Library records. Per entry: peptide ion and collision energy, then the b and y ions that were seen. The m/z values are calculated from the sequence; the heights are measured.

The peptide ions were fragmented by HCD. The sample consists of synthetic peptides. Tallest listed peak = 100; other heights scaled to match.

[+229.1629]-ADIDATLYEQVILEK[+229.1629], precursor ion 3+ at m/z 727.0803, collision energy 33
376.276	72	y1
505.318	88	y2
529.318	8	b3
618.402	79	y3
644.345	15	b4
715.382	21	b5
731.486	99	y4
816.430	51	b6
830.555	24	y5
929.514	100	b7
958.613	5	y6
1092.578	30	b8
1221.620	25	b9
1349.679	11	b10

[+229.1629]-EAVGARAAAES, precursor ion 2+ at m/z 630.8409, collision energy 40
106.050	6	y1
235.092	8	y2
306.130	6	y3
359.213	100	b1
407.243	71	b6^2
430.250	71	b2
442.761	12	b7^2
478.280	21	b8^2
513.798	29	b9^2
529.318	78	b3
578.320	93	b10^2
586.340	67	b4
604.305	10	y6
657.377	46	b5
675.342	7	y7
732.363	39	y8
831.432	29	y9
902.469	92	y10

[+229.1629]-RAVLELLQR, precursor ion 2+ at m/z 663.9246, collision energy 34
175.119	100	y1
303.178	9	y2
335.234	3	b4^2
386.271	29	b1
399.755	50	b5^2
416.262	7	y3
456.297	38	b6^2
457.308	4	b2
512.839	20	b7^2
529.346	34	y4
556.377	6	b3
576.869	21	b8^2
658.388	7	y5
669.461	9	b4
771.472	13	y6
798.503	60	b5
870.541	14	y7
911.588	30	b6
941.578	56	y8
1024.672	26	b7

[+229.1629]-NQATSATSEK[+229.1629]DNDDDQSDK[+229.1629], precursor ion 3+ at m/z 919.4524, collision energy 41
344.213	91	b1
376.276	100	y1
472.272	84	b2
491.303	16	y2
543.309	44	b3
578.335	18	y3
644.357	28	b4
706.393	25	y4
731.389	25	b5
738.907	2	b10^2
796.420	5	b11^2
802.426	16	b6
819.405	2	y10^2
821.420	16	y5
853.441	1	b12^2
903.473	8	b7
910.955	4	b13^2
936.447	12	y6
968.468	1	b14^2
990.505	5	b8
1025.982	2	b15^2
1051.474	4	y7
1119.548	6	b9
1165.517	7	y8
1280.544	3	y9